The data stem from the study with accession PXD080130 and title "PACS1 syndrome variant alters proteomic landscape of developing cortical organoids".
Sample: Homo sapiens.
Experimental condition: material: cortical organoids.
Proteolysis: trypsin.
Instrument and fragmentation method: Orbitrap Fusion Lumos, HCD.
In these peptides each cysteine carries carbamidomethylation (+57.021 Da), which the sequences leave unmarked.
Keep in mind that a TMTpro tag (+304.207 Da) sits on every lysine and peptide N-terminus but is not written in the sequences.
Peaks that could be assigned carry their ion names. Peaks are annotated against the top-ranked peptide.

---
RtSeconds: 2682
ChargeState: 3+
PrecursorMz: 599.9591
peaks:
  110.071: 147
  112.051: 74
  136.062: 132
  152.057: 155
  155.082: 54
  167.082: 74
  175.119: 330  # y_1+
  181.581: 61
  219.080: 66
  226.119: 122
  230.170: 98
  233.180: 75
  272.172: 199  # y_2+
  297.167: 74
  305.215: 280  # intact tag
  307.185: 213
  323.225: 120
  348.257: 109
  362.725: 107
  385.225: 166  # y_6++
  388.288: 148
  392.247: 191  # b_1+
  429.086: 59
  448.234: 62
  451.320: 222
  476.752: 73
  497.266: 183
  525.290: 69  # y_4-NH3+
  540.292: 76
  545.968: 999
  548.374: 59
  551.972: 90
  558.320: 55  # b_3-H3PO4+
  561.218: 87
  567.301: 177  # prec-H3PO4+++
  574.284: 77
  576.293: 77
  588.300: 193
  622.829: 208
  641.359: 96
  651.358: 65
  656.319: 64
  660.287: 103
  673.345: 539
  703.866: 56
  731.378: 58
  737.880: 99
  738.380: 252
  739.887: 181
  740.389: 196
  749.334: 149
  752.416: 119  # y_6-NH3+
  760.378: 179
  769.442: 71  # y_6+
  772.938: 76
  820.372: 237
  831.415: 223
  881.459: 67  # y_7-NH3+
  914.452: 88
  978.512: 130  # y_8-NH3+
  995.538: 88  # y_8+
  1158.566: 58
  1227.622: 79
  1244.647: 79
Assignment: SPS(ph)M(ox)PENLNRPR
Certainty: highly likely
Alternative assignments: S(ph)PSM(ox)PENLNRPR, less likely
PTMs: phosphorylation on S3 and oxidation on M4
Chemical formula: C65[13C]7H122N21[15N]2O26PS
Calculated mass: 1796.8565 Da
Mass error: -0.6 ppm
Source protein: M-phase inducer phosphatase 3 (CDC25C, P30307)